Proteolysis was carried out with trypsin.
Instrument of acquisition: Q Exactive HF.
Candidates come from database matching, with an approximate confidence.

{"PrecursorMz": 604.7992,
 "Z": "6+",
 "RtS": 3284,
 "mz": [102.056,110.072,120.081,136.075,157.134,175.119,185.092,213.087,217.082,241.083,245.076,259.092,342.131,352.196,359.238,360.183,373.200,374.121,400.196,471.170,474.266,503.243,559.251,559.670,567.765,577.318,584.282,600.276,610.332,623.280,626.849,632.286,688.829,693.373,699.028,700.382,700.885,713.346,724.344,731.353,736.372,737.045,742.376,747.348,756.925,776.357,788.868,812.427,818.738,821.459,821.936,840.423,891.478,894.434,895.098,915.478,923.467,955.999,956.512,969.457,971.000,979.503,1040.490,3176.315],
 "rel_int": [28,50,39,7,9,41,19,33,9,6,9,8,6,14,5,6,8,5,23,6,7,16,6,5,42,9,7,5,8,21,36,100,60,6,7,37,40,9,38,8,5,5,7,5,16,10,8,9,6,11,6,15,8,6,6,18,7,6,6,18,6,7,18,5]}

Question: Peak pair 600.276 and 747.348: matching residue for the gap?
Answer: Taking the difference yields 147.072, in agreement with phenylalanine (F), residue mass 147.068.

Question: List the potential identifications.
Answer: TIHM(ox)TFVPDEEVGGHQGMELFVQRPEFHALR
ID confidence: fairly confident
Not ruled out: TIHMTFVPDEEVGGHQGM(ox)ELFVQRPEFHALR - doubtful

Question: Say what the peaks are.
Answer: 102.056: imm. E | 110.072: imm. H | 120.081: imm. F | 175.119: y1 | 342.131: PDE internal | 352.196: b3 | 359.238: y3 | 374.121: DEE internal | 471.170: PDEE internal | 577.318: y9++ | 600.276: b5 | 626.849: y10++ | 699.028: y17+++ | 700.382: y11++ | 700.885: y11++ 13C | 737.045: y19+++ | 747.348: b6 | 756.925: y12++ | 821.459: y13++ | 894.434: y23+++ | 915.478: y15++ | 971.000: y16-NH3++ | 979.503: y16++ | 1040.490: b9-H2O

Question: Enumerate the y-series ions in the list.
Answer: y1, y3, y9, y10, y11, y12, y13, y15, y16, y17, y19 and y23.

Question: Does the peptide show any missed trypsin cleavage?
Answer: None were missed.

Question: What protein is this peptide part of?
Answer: Aminoacylase-1 (ACY1, Q03154), residues 138 to 168.

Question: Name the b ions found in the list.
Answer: b3, b5 and b6.